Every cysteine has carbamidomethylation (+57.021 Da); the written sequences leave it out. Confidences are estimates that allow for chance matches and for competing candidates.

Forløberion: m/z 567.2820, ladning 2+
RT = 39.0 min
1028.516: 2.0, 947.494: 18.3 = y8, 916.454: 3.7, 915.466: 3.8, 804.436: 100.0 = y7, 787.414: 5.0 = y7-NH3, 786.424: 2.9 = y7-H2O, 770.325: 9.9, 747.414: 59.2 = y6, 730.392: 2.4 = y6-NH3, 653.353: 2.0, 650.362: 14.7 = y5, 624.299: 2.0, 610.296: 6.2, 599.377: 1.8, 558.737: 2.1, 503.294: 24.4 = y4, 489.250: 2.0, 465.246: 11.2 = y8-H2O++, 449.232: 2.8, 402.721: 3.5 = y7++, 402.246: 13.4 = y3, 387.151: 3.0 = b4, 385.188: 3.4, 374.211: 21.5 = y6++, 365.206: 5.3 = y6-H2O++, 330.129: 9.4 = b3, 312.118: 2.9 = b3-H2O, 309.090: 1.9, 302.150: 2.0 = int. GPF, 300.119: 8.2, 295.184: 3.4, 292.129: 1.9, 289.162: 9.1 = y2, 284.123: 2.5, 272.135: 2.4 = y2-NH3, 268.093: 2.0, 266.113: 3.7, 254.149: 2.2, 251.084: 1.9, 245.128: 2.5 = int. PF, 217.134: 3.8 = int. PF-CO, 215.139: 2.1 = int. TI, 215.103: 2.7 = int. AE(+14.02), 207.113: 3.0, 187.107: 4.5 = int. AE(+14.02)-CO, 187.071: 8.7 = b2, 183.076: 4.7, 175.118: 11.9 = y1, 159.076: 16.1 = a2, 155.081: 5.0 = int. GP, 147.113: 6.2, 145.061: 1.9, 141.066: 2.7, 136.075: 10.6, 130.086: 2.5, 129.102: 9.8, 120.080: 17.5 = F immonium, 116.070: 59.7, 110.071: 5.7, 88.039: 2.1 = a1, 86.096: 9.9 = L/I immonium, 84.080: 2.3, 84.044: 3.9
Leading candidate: DAE(+14.02)GPFTINR (high)
Molecular formula: C49H76N14O17
Precursor mass error: -1.6 ppm
Explained intensity: 69%
Bond coverage: 8 of 9
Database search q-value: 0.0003
Neutral mass: 1132.549 Da
Order not fixed by the main ion series: D1-A2

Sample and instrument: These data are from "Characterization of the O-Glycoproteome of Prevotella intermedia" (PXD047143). The sample was taken from Prevotella intermedia ATCC 25611 = DSM 20706. Conditions of this sample: strain: ATCC 25611. Enzyme: trypsin. Instrument used: Orbitrap Fusion Lumos.